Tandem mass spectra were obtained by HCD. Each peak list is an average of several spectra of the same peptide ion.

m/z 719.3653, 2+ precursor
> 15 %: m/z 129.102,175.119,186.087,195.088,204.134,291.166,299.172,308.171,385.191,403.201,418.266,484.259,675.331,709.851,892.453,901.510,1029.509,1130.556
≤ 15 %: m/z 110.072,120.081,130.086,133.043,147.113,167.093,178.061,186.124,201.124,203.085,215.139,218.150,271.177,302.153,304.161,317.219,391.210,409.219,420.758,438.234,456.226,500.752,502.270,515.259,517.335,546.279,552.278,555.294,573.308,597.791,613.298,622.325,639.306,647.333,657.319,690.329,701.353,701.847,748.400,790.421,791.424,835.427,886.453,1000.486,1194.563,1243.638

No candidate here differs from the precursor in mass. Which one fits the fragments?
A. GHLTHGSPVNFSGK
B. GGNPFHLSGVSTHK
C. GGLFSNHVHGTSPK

A
The number of matched b and y ions is 21 for A, 1 for B and 3 for C.

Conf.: 99%
Fragment matches:
- imm H, 110.072
- imm F, 120.081
- y1-H2O, 129.102
- y1-NH3, 130.086
- y1, 147.113
- a2, 167.093
- y2-H2O, 186.124
- b2, 195.088
- y2, 204.134
- y3, 291.166
- b3, 308.171
- b8-H2O(2+), 385.191
- b4-H2O, 391.210
- b4, 409.219
- y4, 438.234
- b10(2+), 500.752
- y10(2+), 515.259
- b5, 546.279
- y5, 552.278
- y12(2+), 622.325
- b7, 690.329
- y7, 748.400
- y8, 835.427
- b9, 886.453
- y9, 892.453
- b10, 1000.486
- y10, 1029.509
- y11, 1130.556
- y12, 1243.638